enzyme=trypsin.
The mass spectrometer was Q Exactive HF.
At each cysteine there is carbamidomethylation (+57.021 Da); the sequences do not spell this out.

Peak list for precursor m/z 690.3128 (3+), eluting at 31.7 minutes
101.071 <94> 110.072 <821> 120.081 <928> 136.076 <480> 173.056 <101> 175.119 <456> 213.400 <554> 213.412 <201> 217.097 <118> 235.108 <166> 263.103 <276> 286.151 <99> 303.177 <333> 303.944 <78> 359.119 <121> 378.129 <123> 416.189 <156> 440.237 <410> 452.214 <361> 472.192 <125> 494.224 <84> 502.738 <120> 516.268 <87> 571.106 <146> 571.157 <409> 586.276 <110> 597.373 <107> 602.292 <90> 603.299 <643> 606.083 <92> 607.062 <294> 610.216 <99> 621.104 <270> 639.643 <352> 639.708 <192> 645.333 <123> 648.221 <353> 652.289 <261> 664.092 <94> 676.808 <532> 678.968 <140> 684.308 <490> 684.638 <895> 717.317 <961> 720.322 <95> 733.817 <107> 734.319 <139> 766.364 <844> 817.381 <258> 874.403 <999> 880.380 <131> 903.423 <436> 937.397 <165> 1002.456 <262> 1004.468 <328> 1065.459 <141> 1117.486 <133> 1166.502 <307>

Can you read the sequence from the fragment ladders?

The precursor has m/z 690.3128 and charge 3+, which gives a neutral mass of 2067.917 Da.

From the C-terminus, the y series, with water plus one proton (19.018) as its origin:
y1 175.119: +156.101 = R
y2 303.177: +128.058 = Q
y3 440.237: +137.060 = H
y4 603.299: +163.062 = Y
y5 766.364: +163.065 = Y
y6 903.423: +137.059 = H
y7 1004.468: +101.045 = T
Intact peptide (MH+) less the final y ion: 1064.46 = an open gap

b ions, from the N-terminus, starting at a proton (1.007):
b? 416.189: +415.182 = an open gap
b? 602.292: +186.103 = perhaps S + V (order unknown)
b? 717.317: +115.025 = D
b? 880.380: +163.063 = Y
b? 937.397: +57.017 = G
b? 1065.459: +128.062 = Q
b? 1166.502: +101.043 = T

These steps get as far as <415.182><186.103>DYGQTHYYHQR, leaving the gaps open.

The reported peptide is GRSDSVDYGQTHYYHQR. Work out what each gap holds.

415.182: GRSD, 415.182 by calculation
186.103: SV, 186.100 by calculation
Total: 2067.915 Da calculated, 2067.917 Da from the precursor.

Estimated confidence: very strong, 99%
Peak annotations: immonium Q = 101.07; immonium H = 110.07; immonium Y = 136.08; y1 = 175.12; y2-NH3 = 286.15; y2 = 303.18; b4 = 416.19; y3 = 440.24; y6++ = 452.21; y7-NH3++ = 494.22; y7++ = 502.74; y4-NH3 = 586.28; b6 = 602.29; y4 = 603.30; b12++ = 652.29; y10++ = 676.81; p-H2O+++ = 684.31; p-NH3+++ = 684.64; b7 = 717.32; b13++ = 733.82; y11++ = 734.32; y5 = 766.36; b8 = 880.38; y6 = 903.42; b9 = 937.40; y7 = 1004.47; b10 = 1065.46; b11 = 1166.50